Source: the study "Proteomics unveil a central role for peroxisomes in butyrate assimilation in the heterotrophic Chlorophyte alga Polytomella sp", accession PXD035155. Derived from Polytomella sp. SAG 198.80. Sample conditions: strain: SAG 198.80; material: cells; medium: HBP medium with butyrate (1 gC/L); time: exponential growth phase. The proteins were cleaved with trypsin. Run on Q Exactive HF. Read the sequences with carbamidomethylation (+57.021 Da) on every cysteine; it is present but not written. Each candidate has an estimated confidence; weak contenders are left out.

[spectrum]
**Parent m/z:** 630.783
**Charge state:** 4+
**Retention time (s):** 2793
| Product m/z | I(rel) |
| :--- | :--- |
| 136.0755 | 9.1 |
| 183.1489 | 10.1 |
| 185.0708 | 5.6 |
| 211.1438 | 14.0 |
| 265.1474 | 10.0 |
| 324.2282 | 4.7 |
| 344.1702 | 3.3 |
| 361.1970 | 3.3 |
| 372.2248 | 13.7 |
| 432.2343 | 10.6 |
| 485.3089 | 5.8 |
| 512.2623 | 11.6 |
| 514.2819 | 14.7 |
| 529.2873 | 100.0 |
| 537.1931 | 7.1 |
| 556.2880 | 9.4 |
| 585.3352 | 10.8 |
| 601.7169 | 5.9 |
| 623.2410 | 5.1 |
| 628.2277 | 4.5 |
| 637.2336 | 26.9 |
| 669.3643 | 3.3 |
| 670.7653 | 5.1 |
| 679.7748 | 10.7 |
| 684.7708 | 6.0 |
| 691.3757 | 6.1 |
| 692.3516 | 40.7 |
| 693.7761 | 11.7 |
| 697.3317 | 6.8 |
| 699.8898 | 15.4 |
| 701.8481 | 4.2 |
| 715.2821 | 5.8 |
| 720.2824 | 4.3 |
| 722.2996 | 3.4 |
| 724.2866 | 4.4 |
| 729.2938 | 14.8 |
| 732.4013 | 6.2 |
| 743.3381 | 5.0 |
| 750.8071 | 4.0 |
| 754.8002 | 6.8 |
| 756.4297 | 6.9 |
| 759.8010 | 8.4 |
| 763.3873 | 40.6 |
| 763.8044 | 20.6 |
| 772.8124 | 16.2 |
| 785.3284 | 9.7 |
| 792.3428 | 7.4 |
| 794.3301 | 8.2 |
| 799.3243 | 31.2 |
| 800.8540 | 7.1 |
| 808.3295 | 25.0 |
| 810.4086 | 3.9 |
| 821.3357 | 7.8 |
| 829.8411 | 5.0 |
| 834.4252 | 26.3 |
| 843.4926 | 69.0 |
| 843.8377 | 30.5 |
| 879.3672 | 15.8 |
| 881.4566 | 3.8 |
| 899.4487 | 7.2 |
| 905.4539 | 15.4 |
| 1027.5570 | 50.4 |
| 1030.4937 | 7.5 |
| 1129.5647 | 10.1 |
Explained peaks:
* 136.0755 = Imm-Y
* 265.1474 = y4 2+
* 344.1702 = y2-NH3
* 361.1970 = y2
* 432.2343 = y3
* 512.2623 = y4-NH3
* 529.2873 = y4
* 537.1931 = b10 2+
* 601.7169 = b11 2+
* 628.2277 = b12-H2O 2+
* 637.2336 = b12 2+
* 684.7708 = b13-H2O 2+
* 692.3516 = y5
* 693.7761 = b13 2+
* 720.2824 = b14-H2O 2+
* 729.2938 = b14 2+
* 763.3873 = y6
* 763.8044 = b15-H2O 2+
* 772.8124 = b15 2+
* 792.3428 = y15-NH3 2+
* 799.3243 = b16-H2O 2+
* 800.8540 = y15 2+
* 808.3295 = b16 2+
* 821.3357 = b8
* 834.4252 = y7
* 879.3672 = b18 2+
* 905.4539 = y8
Sequences that fit:
  APHSPDSEVDEAIASAAAAYPAWR plus a calcium ion in place of two protons (+37.947 Da), site not determined, 90%
Protein: methylmalonate-semialdehyde dehydrogenase (CoA acylating) (PPAR00522_LOCUS416, A0A7S0UIT6)